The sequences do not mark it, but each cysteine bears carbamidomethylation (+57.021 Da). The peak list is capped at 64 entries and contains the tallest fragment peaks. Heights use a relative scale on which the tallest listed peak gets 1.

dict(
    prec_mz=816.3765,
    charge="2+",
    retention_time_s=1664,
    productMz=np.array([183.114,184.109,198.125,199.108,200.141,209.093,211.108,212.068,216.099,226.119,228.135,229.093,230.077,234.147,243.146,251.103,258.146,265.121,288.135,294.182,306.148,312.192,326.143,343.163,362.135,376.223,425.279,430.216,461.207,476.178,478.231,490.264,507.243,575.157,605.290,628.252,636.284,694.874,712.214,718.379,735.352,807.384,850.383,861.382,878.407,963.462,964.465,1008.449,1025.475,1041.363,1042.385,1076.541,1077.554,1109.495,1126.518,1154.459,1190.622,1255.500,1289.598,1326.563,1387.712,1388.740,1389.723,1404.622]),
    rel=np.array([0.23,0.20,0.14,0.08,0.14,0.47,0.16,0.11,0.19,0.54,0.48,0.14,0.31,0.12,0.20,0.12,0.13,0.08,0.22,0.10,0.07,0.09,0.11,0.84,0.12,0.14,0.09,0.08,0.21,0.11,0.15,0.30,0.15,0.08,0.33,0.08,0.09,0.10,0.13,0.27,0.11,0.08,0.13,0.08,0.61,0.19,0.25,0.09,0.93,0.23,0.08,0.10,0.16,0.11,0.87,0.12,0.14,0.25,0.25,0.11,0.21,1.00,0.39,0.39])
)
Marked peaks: 200.141 a2 | 211.108 b2-NH3 | 216.099 internal NT | 228.135 b2 | 230.077 internal ND | 258.146 y2-NH3 | 265.121 internal YT | 343.163 b3 | 376.223 y3 | 490.264 y4 | 605.290 y5 | 636.284 y10-H2O(2+) | 718.379 y6 | 861.382 y7-NH3 | 878.407 y7 | 1008.449 y8-NH3 | 1025.475 y8 | 1109.495 y9-NH3 | 1126.518 y9 | 1289.598 y10 | 1404.622 y11
First choice: LNDYTFCLDNTQK
Confidence: 99%
Modified residues: only the fixed ones
Formula: C70H106N18O25S
Calculated mass: 1630.7297 Da
Precursor error: +5.3 ppm
Explained intensity: 47%
Bonds covered: 9 of 12
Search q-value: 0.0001
Stretches of unproven order: L1-N2, T11-K13
Probably co-isolated: NKPTLILDVEGTDSK/2 at m/z 815.44, with 234.147 y2 | 243.146 b2 | 507.243 y5 | 735.352 y7 | 850.383 y8 | 963.462 y9

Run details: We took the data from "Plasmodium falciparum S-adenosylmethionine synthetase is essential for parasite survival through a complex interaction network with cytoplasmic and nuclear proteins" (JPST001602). Conditions of this sample: organism: Plasmodium falciparum; strain: NF54; extract: streptavidin pull-down of biotinylated proteins; method: nanoLC-MS/MS Orbitrap Exploris 480 DDA positive mode. The protease used was trypsin. Ions fragmented via HCD.